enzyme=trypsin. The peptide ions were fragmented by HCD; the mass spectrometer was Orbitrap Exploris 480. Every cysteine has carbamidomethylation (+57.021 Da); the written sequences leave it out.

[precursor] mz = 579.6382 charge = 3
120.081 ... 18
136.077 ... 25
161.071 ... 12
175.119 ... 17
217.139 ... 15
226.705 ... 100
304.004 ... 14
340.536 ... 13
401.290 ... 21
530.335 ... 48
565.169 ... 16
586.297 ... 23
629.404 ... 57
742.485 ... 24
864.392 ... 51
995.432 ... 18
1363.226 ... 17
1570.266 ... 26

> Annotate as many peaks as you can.
mz,ion
175.119,y(1) +R
401.290,y(3) +IL
530.335,y(4) +E
629.404,y(5) +V
742.485,y(6) +L
136.077,b(2)++ +NR
586.297,b(5) +DTV
864.392,b(7) +YD
995.432,b(8) +M

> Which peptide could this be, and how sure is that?
NRDTVYDMLVEILR - confident

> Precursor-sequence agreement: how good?
The mass error is 0.0 ppm, as the calculated m/z is 579.6382.